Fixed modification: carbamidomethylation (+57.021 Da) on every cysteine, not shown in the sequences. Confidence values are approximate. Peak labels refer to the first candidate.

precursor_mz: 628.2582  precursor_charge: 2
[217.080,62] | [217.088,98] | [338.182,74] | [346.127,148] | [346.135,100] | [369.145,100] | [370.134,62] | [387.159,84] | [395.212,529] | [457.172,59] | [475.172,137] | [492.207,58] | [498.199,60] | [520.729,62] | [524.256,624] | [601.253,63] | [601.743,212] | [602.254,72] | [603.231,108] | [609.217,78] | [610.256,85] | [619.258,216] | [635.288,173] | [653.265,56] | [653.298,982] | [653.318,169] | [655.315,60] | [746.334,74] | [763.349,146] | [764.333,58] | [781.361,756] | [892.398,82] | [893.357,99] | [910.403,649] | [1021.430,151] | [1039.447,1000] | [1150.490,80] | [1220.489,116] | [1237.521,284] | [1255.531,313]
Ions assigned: y2+ = 338.182, y3+ = 395.212, y4+ = 524.256, y5+ = 653.298, y6+ = 781.361, y7+ = 910.403, y8+ = 1039.447, b2+ = 217.080, b3+ = 346.127, b4+ = 475.172, b5+ = 603.231, y5-H2O+ = 635.288, y6-H2O+ = 763.349, y6-NH3+ = 764.333, y7-H2O+ = 892.398, y7-NH3+ = 893.357, y8-H2O+ = 1021.430, y9-H2O+ = 1150.490, p-H2O++ = 619.258, p+ = 1255.531, internal-EEQ-H2O = 369.145, internal-EEQ = 387.159
ID: SEEEQEEGYR
Confidence: high
Modifications: none
Calculated monoisotopic mass: 1254.5000 Da
Intensity explained: 79%
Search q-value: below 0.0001
From protein: Uncharacterized protein At5g39570 (At5g39570, Q9FKA5)
Location: 244-253
Protein's organism: Arabidopsis thaliana
Precursor neutral mass: 1254.502 Da
Residues whose order the peaks leave open: S1-E2, Y9-R10

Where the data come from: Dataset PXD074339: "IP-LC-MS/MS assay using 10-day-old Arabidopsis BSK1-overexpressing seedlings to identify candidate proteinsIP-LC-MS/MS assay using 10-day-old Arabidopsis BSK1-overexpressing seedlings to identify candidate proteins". Source species: Arabidopsis thaliana. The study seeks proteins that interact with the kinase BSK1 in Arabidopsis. Protein digestion was performed with trypsin. Recorded with CID fragmentation (instrument: timsTOF Pro).